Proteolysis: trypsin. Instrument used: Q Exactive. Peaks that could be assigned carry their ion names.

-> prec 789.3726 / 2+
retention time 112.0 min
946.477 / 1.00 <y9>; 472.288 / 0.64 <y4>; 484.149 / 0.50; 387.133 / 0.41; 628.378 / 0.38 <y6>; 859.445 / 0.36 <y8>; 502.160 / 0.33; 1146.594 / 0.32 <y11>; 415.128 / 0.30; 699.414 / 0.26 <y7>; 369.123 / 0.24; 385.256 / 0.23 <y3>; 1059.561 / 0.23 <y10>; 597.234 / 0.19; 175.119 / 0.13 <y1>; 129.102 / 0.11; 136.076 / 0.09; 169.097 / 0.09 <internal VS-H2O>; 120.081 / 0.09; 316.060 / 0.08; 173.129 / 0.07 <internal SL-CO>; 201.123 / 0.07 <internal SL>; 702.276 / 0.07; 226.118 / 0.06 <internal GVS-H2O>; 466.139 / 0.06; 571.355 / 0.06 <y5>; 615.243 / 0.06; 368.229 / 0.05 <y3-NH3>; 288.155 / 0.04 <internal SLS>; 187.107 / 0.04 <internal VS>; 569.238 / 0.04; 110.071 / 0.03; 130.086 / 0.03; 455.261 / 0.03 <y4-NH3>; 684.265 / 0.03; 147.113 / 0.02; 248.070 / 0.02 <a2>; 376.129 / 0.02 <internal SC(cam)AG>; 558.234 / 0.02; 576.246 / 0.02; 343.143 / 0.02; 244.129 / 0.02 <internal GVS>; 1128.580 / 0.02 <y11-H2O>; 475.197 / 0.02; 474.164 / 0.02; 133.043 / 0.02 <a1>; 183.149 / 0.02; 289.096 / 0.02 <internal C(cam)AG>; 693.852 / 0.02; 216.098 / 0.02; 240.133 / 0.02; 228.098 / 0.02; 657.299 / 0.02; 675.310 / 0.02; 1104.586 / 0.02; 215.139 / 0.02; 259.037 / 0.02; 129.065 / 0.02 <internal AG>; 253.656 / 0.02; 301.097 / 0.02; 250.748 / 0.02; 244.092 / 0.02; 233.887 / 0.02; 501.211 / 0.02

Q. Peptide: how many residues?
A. It has 15 residues.

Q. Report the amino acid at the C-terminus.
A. Arginine, R.

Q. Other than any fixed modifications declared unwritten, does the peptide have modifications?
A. Yes, as follows: carbamidomethylation on C1 and carbamidomethylation on C8.

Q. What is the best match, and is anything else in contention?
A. C(cam)DGVSLSC(cam)AGVSPLR
Reliability: almost certain, 99%

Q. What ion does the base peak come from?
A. The ion y9 accounts for m/z 946.477: the last 9 residues (SCAGVSPLR), charge 1+.

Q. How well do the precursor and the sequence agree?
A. Computed m/z 789.3742, giving -2.0 ppm error.